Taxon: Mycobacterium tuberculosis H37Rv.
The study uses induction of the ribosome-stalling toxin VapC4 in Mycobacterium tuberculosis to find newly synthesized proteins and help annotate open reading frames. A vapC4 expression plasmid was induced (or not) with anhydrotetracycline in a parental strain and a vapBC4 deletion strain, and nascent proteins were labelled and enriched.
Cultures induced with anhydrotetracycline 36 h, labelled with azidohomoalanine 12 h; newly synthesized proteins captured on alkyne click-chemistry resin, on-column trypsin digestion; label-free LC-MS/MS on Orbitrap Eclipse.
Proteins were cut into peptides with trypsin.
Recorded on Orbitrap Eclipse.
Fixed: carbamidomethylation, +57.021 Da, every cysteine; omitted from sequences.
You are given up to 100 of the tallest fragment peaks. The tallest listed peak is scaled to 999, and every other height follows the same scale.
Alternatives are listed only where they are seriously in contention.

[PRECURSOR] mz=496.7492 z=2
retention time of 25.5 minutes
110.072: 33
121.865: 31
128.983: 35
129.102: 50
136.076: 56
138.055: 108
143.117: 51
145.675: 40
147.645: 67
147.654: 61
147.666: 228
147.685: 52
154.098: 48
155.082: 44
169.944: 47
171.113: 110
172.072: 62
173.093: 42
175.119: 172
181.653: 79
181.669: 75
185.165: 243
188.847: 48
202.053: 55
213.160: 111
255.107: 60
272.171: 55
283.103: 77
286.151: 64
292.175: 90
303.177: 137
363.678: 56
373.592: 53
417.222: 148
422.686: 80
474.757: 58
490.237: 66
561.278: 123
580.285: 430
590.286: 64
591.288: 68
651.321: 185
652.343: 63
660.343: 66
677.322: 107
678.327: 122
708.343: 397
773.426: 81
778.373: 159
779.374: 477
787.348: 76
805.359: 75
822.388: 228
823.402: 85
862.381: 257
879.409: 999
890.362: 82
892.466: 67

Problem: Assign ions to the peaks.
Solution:
* 175.119 = y1
* 303.177 = y2
* 417.222 = y3
* 580.285 = y4
* 651.321 = y5
* 708.343 = y6
* 822.388 = y7
* 879.409 = y8
* 171.113 = b2
* 286.151 = y2-NH3
* 805.359 = y7-NH3
* 862.381 = y8-NH3
* 143.117 = a2
* 172.072 = int(GN)
* 136.076 = imm. Y

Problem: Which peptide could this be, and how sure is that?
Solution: IGNGAYNQR (0.99)